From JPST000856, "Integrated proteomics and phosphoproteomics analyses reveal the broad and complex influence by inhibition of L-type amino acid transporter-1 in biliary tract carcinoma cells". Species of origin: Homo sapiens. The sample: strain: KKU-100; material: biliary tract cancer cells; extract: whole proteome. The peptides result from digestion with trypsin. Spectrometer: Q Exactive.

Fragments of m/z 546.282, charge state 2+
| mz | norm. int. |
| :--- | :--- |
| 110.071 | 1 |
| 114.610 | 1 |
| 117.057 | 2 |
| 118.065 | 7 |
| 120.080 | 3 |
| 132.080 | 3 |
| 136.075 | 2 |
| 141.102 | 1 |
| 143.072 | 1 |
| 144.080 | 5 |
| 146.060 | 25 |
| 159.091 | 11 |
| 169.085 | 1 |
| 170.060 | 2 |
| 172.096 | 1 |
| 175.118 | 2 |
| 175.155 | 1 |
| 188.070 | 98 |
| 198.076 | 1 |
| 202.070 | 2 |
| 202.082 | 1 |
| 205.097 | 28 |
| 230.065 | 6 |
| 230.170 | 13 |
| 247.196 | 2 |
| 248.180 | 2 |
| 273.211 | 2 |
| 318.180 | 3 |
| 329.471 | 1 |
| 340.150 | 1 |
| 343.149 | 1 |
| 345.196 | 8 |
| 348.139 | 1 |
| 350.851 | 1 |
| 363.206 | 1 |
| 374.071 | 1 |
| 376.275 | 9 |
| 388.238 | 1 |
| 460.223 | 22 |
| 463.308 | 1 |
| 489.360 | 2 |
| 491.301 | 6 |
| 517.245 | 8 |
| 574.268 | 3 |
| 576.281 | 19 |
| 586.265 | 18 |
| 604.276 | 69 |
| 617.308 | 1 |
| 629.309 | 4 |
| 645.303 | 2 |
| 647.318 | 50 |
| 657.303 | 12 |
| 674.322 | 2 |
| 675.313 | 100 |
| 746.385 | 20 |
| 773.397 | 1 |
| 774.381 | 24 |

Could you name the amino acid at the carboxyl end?
Tryptophan [W].

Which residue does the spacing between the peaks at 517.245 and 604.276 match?
The step is 87.031; serine (S) has residue mass 87.032 and matches it.

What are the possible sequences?
[+229.1629]-DDGSAVIW (99%)

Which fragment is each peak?
159.09	immonium W
205.10	y1+
230.17	whole tag
318.18	y2+
345.20	b1+
460.22	b2+
517.25	b3+
576.28	a4+
586.27	b4-H2O+
604.28	b4+
647.32	a5+
657.30	b5-H2O+
675.31	b5+
746.39	a6+
774.38	b6+

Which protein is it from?
Coactosin-like protein (COTL1, Q14019), residues 19 to 26.

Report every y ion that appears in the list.
y1 and y2.